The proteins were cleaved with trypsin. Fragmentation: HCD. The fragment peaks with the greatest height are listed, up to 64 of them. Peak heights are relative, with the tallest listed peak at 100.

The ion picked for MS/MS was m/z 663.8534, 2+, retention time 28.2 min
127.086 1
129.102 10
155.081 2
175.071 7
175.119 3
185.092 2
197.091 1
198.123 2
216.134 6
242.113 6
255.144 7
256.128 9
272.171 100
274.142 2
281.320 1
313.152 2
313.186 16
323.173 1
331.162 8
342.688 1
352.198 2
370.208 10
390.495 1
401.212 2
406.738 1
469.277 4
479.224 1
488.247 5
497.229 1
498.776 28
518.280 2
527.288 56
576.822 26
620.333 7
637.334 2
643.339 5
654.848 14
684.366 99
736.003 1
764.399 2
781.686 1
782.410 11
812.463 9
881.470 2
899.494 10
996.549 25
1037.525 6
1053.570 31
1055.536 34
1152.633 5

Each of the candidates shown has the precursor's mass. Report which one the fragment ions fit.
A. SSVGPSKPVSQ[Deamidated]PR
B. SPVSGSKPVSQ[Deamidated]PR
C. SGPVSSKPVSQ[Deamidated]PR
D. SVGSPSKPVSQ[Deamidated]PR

Option: A; peptide: SSVGPSKPVSQ[Deamidated]PR.

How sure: 99%
Assigned peaks:
175.119  y1
272.171  y2
401.212  y3
488.247  y4
684.366  y6
342.688  y6(2+)
812.463  y7
406.738  y7(2+)
899.494  y8
996.549  y9
498.776  y9(2+)
1053.570  y10
527.288  y10(2+)
1152.633  y11
576.822  y11(2+)
620.333  y12(2+)
175.071  b2
274.142  b3
331.162  b4
643.339  b7
1055.536  b11
255.144  y2-NH3
518.280  y10-H2O(2+)
256.128  b3-H2O
313.152  b4-H2O
497.229  b6-H2O
1037.525  b11-H2O
654.848  precursor-H2O(2+)
127.086  int. GP-CO
155.081  int. GP
185.092  int. PS
198.123  int. SK-H2O
216.134  int. SK
242.113  int. GPS
313.186  int. PSK
370.208  int. GPSK